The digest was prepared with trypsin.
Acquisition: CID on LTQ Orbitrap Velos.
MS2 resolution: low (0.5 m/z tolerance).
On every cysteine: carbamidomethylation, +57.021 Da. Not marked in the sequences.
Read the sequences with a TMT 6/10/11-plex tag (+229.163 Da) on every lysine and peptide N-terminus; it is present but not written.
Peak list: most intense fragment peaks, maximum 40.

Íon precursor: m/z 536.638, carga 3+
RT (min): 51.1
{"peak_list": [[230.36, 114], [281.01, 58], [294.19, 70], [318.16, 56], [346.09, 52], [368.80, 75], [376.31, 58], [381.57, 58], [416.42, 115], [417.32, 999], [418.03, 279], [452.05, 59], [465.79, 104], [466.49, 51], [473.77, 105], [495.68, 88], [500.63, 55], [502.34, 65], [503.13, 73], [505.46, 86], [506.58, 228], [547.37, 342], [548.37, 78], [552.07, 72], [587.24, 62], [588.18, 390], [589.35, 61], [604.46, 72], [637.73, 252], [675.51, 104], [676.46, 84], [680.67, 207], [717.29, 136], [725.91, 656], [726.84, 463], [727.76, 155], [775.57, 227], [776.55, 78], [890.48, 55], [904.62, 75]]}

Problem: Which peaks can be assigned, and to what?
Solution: 547.37 is y4; 775.57 is y6 +LD; 890.48 is y7 +D; 587.24 is b1 +K; 294.19 is b1++; 417.32 is b3++ +MD; 473.77 is b4++ +L; 588.18 is b6++ +DL; 637.73 is b7++ +V; 717.29 is b8++ +C; 318.16 is y2-NH3; 502.34 is y8-H2O++; 548.37 is y4 isotope; 776.55 is y6 isotope

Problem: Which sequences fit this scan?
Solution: KMDLDLVCR (prob. 0.99)

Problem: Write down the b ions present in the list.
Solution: b1, b3, b4, b6, b7 and b8.

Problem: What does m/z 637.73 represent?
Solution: m/z 637.73 is due to b7++, that is, the first 7 residues (KMDLDLV), charge 2+.

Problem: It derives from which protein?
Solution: Serine/threonine-protein phosphatase (PCAL00307_LOCUS13871, A0A7S3ZYS2), residues 241 to 249.

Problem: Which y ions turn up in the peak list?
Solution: y4, y6 and y7.